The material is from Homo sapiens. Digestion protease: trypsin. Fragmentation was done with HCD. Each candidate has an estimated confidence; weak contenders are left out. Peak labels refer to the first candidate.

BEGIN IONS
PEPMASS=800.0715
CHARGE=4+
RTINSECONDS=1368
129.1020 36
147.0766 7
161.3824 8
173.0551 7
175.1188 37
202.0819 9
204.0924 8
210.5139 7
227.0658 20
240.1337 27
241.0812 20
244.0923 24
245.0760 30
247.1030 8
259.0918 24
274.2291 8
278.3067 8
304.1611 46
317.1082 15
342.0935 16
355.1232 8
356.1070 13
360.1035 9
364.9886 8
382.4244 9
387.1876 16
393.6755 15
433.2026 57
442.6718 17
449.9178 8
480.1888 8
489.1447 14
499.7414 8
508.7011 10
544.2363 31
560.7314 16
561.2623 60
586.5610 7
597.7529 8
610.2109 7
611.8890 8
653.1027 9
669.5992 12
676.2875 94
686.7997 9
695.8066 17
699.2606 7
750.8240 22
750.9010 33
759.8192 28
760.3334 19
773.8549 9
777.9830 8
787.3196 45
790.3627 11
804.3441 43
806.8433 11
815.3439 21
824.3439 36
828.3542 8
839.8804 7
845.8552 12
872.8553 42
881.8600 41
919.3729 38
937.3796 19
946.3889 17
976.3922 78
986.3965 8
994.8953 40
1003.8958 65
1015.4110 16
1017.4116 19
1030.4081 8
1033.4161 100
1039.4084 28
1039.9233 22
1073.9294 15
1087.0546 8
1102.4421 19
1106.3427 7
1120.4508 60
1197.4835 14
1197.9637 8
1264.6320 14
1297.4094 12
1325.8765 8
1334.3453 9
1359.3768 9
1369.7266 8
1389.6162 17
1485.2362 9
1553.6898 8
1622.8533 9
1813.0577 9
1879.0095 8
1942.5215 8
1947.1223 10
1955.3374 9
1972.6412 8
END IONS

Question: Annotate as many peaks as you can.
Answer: y1 +R = 175.12; y2 +E = 304.16; y3 +E = 433.20; y4 +Q = 561.26; y5 +D = 676.29; y6 +Q = 804.34; y7 +D = 919.37; y8 +G = 976.39; y9 +G = 1033.42; y10 +S = 1120.45; y10++ = 560.73; b3 +EKE = 387.19; b11 = 1389.62; b12++ +E = 759.82; b13++ +E = 824.34; b14++ +D = 881.86; b15++ +E = 946.39; b16++ +D = 1003.90; b16+++ = 669.60; b17++ +A = 1039.41; y4-NH3 = 544.24; y6-NH3 = 787.32; y6-H2O++ = 393.68; y8-NH3++ = 480.19; y9-H2O = 1015.41; y9-NH3++ = 508.70; y10-H2O = 1102.44; b2-H2O = 240.13; b8-H2O++ = 499.74; b11-NH3++ = 686.80; b12-H2O++ = 750.82; b13-H2O++ = 815.34; b14-H2O++ = 872.86; b15-H2O++ = 937.38; b16-H2O++ = 994.90; b17-H2O++ = 1030.41; b18-H2O++ = 1073.93; internal GD = 173.06; internal SGG = 202.08; internal ED-H2O = 227.07; internal EE-H2O = 241.08; internal DQ = 244.09; internal ED = 245.08; internal EE = 259.09; internal SGGD = 317.11; internal EDD-H2O = 342.09; internal EDD = 360.10; internal EDDE = 489.14

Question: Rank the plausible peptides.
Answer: {"EKEKEKEDDEEEEDEDASGGDQDQEER": "fairly confident"}

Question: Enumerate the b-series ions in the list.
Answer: b3, b11, b12, b13, b14, b15, b16 and b17.

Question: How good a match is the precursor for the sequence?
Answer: The calculated value is m/z 800.0713, and the resulting error is +0.3 ppm.